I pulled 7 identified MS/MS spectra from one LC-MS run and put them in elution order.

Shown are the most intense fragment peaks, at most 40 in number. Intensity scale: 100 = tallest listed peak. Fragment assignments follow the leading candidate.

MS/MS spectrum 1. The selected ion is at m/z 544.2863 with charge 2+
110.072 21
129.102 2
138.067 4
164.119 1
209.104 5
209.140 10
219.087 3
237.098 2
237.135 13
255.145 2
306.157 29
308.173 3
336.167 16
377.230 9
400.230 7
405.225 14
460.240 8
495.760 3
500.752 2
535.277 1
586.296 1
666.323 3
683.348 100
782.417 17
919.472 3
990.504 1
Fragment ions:
400.23 → y4
586.30 → y6
683.35 → y7
782.42 → y8
919.47 → y9
460.24 → y9(2+)
990.50 → y10
495.76 → y10(2+)
306.16 → b3
405.23 → b4
255.15 → y2-NH3
666.32 → y7-NH3
377.23 → a4
535.28 → precursor-H2O(2+)
209.10 → int. AH
209.14 → int. HV-CO
237.14 → int. HV
308.17 → int. AHV
110.07 → immonium H
Candidate sequences:
1. PAHVPGEAGPR (confidence 99%)

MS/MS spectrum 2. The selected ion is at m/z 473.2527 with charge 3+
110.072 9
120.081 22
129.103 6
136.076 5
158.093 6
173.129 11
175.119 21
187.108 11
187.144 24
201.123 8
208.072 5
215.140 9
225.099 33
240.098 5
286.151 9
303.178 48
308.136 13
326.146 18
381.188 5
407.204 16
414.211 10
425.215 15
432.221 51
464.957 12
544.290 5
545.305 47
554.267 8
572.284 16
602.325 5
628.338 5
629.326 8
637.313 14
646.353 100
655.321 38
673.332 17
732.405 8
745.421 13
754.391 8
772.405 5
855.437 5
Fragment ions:
175.12 → y1
303.18 → y2
432.22 → y3
545.31 → y4
646.35 → y5
745.42 → y6
225.10 → b2
326.15 → b3
425.22 → b4
572.28 → b5
673.33 → b6
772.41 → b7
158.09 → y1-NH3
286.15 → y2-NH3
414.21 → y3-H2O
628.34 → y5-H2O
629.33 → y5-NH3
308.14 → b3-H2O
407.20 → b4-H2O
655.32 → b6-H2O
754.39 → b7-H2O
855.44 → b8-H2O
544.29 → a5
173.13 → int. TV-CO
187.14 → int. TL-CO
201.12 → int. TV
215.14 → int. TL
110.07 → immonium H
120.08 → immonium F
Candidate sequences:
1. SHTVFTVTLEQR (confidence 99%)

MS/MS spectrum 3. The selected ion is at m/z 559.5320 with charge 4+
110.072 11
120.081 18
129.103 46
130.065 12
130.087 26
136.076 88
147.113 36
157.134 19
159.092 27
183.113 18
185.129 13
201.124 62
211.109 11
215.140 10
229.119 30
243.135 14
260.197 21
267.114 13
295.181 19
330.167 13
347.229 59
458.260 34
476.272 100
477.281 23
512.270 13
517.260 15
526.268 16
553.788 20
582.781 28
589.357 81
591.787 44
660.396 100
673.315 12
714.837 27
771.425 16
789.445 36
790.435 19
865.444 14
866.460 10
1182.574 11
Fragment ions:
147.11 → y1
260.20 → y2
347.23 → y3
476.27 → y4
589.36 → y5
295.18 → y5(2+)
660.40 → y6
789.45 → y7
229.12 → b2
865.44 → b7
526.27 → b8(2+)
1182.57 → b9
591.79 → b9(2+)
673.32 → b10(2+)
129.10 → y1-H2O
130.09 → y1-NH3
458.26 → y4-H2O
771.43 → y7-H2O
211.11 → b2-H2O
517.26 → b8-H2O(2+)
582.78 → b9-H2O(2+)
714.84 → b11-H2O(2+)
201.12 → a2
157.13 → int. AL-CO
185.13 → int. AL
215.14 → int. LE-CO
243.14 → int. LE
330.17 → int. LES
110.07 → immonium H
136.08 → immonium Y
159.09 → immonium W
Candidate sequences:
1. EVLKEHEWMYTEALESLK (confidence 99%)

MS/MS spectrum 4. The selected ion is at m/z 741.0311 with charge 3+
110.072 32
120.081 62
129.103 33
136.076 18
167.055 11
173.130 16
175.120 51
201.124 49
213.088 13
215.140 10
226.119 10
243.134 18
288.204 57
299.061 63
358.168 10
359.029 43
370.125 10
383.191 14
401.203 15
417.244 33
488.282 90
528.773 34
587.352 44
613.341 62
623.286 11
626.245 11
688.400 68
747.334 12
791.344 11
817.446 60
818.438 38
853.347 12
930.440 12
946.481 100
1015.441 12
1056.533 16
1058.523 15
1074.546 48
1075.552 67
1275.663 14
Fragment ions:
175.12 → y1
288.20 → y2
417.24 → y3
488.28 → y4
587.35 → y5
688.40 → y6
817.45 → y7
946.48 → y8
1074.55 → y9
243.13 → b2
1056.53 → y9-H2O
528.77 → y9-H2O(2+)
626.25 → b6-NH3
1015.44 → b10-H2O
215.14 → a2
173.13 → int. SI-CO
201.12 → int. SI
401.20 → int. ETVA
120.08 → immonium F
1075.55 → y9 M+1
Candidate sequences:
1. IEDGNNFGVSIQEETVAELR via the M+1 peak (confidence 90%)

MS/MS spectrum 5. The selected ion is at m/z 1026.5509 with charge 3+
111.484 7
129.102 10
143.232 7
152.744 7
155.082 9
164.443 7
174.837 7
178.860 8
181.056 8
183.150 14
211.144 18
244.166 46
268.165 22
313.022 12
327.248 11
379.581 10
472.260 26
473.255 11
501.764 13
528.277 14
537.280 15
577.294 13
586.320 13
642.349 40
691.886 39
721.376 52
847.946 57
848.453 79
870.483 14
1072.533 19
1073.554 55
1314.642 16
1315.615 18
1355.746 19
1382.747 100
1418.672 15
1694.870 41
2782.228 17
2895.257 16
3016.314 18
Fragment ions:
244.17 → y2
472.26 → y4
870.48 → y8
1314.64 → y12
1694.87 → y16
847.95 → y16(2+)
721.38 → b6
501.76 → b9(2+)
1073.55 → b10
537.28 → b10(2+)
642.35 → b12(2+)
1382.75 → b13
691.89 → b13(2+)
129.10 → y1-H2O
528.28 → b10-H2O(2+)
577.29 → b11-NH3(2+)
155.08 → int. PG
183.15 → int. PL-CO
211.14 → int. PL
268.17 → int. PGL
848.45 → y16(2+) M+1
Candidate sequences:
1. RPQQPNPPSAPLVPGLLDQSNPLSTPMPK via the M+1 peak (confidence 90%)

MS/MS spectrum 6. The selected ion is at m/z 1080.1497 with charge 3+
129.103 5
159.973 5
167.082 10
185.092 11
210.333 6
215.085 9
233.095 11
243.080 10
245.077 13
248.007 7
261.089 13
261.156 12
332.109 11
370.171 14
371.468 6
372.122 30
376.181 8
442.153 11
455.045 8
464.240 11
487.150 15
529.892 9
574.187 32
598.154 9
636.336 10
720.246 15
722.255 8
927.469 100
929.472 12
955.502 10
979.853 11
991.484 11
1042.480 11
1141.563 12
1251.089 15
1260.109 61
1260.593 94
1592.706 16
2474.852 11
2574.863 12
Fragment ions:
261.16 → y2
376.18 → y3
636.34 → y5
927.47 → y8
464.24 → y8(2+)
1042.48 → y9
1141.56 → y10
1260.11 → y23(2+)
261.09 → b2
720.25 → b6
129.10 → y1-H2O
1251.09 → y23-H2O(2+)
243.08 → b2-H2O
372.12 → b3-H2O
487.15 → b4-H2O
574.19 → b5-H2O
233.10 → a2
167.08 → int. PS-H2O
185.09 → int. PS
245.08 → int. ED
332.11 → int. EDS
370.17 → int. QPSG
Candidate sequences:
1. EMEDSQPSGQVASFFEAEQVDPGHFLDNK (confidence 90%)

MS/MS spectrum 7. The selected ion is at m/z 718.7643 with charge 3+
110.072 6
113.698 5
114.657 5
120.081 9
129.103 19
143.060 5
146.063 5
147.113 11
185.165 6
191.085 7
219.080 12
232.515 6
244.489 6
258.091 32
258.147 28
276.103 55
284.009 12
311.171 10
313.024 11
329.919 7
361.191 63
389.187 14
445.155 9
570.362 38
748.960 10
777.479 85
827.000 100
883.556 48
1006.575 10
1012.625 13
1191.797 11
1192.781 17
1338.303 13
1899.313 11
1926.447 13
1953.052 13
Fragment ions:
147.11 → y1
570.36 → y5
1191.80 → y11
748.96 → y14(2+)
777.48 → y15(2+)
827.00 → y16(2+)
883.56 → y17(2+)
219.08 → b2
276.10 → b3
389.19 → b4
129.10 → y1-H2O
258.09 → b3-H2O
191.09 → a2
361.19 → a4
258.15 → int. SGL
311.17 → int. PVN
120.08 → immonium F
Candidate sequences:
1. MSGLIVGSAFGPIKILPVNLK (confidence 90%)

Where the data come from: organism=Homo sapiens. The protein sample was treated with trypsin for digestion. The spectra were recorded with HCD fragmentation.